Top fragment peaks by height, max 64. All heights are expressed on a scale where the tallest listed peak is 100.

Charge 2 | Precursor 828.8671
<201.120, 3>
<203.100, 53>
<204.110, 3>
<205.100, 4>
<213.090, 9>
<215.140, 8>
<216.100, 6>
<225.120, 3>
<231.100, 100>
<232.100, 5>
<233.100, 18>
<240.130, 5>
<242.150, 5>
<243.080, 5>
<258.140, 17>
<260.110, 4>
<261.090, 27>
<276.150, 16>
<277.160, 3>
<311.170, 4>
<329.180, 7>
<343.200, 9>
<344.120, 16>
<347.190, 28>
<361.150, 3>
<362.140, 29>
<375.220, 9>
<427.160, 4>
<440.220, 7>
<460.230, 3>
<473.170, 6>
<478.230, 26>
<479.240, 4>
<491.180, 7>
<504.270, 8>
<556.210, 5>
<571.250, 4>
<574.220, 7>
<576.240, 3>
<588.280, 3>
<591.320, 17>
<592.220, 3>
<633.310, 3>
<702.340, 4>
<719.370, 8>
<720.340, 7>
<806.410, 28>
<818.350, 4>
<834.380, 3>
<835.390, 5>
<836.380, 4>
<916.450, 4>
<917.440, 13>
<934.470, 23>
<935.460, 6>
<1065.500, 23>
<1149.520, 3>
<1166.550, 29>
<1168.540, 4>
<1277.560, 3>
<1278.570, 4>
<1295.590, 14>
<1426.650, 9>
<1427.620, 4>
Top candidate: TEMETMQSQLMAEK (confidence 0.99)
Modified residues: none
Theoretical neutral mass: 1655.7205 Da
Precursor mass error: -0.5 ppm
Protein match: Myosin-9 (Myh9, Q62812)
Residues: 869-882
Taxon: Rattus norvegicus
Peak annotations: {"231.100": "b2", "203.100": "a2", "362.140": "b3", "1166.550": "y10", "806.410": "y7", "347.190": "y3", "261.090": "internal-EM", "478.230": "y4", "1065.500": "y9", "934.470": "y8", "591.320": "y5", "258.140": "y2-H2O", "276.150": "y2", "1295.590": "y11", "917.440": "y8-NH3", "213.090": "b2-H2O", "1426.650": "y12", "719.370": "y6", "574.220": "b5-H2O", "329.180": "y3-H2O", "491.180": "b4", "473.170": "b4-H2O", "242.150": "internal-QL", "243.080": "internal-EM-H2O", "916.450": "y8-H2O", "1278.570": "y11-NH3", "702.340": "y6-NH3", "1149.520": "y10-NH3", "592.220": "b5", "361.150": "internal-TMQ", "460.230": "y4-H2O"}

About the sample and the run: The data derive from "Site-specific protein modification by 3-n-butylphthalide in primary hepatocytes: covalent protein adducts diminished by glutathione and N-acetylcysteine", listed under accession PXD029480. Source species: Rattus norvegicus. Enzyme used for proteolysis: trypsin. The mass spectrometer was Q Exactive HF-X.